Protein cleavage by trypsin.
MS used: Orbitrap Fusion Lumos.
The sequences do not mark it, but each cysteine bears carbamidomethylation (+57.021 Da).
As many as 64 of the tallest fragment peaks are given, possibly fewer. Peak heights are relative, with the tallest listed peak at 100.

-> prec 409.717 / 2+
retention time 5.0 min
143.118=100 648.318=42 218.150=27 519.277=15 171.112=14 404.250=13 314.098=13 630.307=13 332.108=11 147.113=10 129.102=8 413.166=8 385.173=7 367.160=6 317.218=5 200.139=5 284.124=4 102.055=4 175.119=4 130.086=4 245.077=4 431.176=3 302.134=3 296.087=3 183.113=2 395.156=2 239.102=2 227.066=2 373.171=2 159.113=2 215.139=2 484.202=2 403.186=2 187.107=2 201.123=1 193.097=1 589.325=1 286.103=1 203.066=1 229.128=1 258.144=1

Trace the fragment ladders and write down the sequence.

The precursor ion (m/z 409.717, charge 2+) has a neutral mass of 817.419 Da.

y ions: C-terminus first, starting mass water plus a proton (19.018):
y1 147.113: +128.095 = K
y2 218.150: +71.037 = A
y3 317.218: +99.068 = V
y4 404.250: +87.032 = S
y5 519.277: +115.027 = D
y6 648.318: +129.041 = E
MH+ exceeds the last y ion by 170.11, corresponding to maybe A + V, or G + L/I; order not shown

So far the sequence reads [170.11]EDSVAK, with masses in place of the unread parts.

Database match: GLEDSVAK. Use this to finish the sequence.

GL weighs 170.106, for the gap of 170.11.
The whole peptide comes to 817.418 Da, against 817.419 measured.

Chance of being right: 99%
Peak annotations: imm(E) 102.06, y1-H2O 129.10, y1-NH3 130.09, a2 143.12, y1 147.11, internal-SV-CO 159.11, b2 171.11, internal-SV 187.11, y2-H2O 200.14, y2-NH3 201.12, internal-DS 203.07, y2 218.15, internal-ED-H2O 227.07, internal-ED 245.08, internal-SVA 258.14, internal-DSV-H2O 284.12, internal-DSV 302.13, internal-EDS-H2O 314.10, y3 317.22, internal-EDS 332.11, internal-DSVA 373.17, y4 404.25, internal-EDSV 431.18, b5-H2O 484.20, y5 519.28, y6-H2O 630.31, y6 648.32